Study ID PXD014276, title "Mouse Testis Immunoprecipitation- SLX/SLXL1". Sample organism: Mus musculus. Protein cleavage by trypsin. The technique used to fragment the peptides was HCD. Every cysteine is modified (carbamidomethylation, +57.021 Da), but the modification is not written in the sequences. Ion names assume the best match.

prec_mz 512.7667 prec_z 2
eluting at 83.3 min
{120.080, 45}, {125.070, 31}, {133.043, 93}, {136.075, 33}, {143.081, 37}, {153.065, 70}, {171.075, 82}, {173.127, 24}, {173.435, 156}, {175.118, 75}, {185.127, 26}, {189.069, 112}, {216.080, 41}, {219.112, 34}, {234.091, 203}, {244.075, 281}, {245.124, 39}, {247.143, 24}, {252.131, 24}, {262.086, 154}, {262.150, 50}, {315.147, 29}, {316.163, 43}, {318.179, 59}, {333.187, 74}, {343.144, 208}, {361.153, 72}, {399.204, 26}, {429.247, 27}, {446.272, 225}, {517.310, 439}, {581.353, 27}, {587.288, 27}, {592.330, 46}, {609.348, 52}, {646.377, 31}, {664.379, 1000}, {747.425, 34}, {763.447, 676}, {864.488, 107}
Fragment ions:
| m/z | ion |
|---|---|
| 120.080 | immonium F |
| 133.043 | a1 |
| 175.118 | y1 |
| 185.127 | int(AL) |
| 219.112 | int(FA) |
| 234.091 | a2 |
| 244.075 | b2-H2O |
| 245.124 | y2-NH3 |
| 247.143 | int(VF) |
| 262.086 | b2 |
| 262.150 | y2 |
| 316.163 | y3-NH3 |
| 318.179 | int(VFA) |
| 333.187 | y3 |
| 343.144 | b3-H2O |
| 361.153 | b3 |
| 429.247 | y4-NH3 |
| 446.272 | y4 |
| 517.310 | y5 |
| 646.377 | y6-H2O |
| 664.379 | y6 |
| 763.447 | y7 |
| 864.488 | y8 |
Candidate peptides:
- CTVFALASR 0.99
Precursor mass error: +1.7 ppm
Bond coverage: 8 of 8
Protein match: Tudor domain-containing protein 6 (Tdrd6, P61407)
Location: 926-934
Protein's organism: Mus musculus
Observed mass: 1023.519 Da
Residues the ladder does not order: none